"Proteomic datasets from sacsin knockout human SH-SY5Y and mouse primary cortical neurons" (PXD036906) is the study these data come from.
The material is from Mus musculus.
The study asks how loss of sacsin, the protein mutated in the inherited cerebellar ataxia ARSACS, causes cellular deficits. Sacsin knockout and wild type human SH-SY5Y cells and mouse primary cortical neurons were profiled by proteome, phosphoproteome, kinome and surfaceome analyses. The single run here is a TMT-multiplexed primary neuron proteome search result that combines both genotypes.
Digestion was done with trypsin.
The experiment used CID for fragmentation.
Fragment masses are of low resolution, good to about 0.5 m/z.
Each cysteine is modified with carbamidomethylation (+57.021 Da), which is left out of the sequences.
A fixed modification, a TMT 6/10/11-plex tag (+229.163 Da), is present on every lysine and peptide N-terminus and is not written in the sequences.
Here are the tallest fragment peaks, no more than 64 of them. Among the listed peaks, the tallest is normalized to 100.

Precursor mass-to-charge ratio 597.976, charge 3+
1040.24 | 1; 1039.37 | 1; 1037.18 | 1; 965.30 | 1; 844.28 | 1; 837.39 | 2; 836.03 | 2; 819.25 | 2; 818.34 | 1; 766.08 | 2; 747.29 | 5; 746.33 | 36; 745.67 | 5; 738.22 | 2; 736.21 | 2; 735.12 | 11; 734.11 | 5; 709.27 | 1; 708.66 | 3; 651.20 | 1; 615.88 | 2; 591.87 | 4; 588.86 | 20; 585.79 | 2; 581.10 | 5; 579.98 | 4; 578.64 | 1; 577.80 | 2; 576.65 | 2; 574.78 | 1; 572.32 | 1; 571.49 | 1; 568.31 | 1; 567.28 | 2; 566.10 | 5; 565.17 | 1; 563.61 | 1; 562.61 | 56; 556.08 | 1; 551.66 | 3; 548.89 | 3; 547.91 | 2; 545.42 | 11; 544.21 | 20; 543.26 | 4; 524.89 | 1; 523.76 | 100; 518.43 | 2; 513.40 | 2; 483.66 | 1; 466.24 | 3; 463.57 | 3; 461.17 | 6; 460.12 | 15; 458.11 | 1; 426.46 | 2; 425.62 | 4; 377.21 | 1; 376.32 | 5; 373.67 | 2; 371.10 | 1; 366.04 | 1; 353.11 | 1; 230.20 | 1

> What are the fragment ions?
- y1, 376.32
- y3, 562.61
- y5, 746.33
- y5^2, 373.67
- b6^2, 466.24
- b7^2, 523.76
- y3-H2O, 544.21
- y1+i, 377.21
- y3+i, 563.61
- y5+i, 747.29

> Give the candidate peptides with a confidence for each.
1. SREEAEDPSADK [0.99]

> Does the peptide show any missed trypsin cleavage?
1 left uncut: after R2.

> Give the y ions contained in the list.
y1, y3 and y5.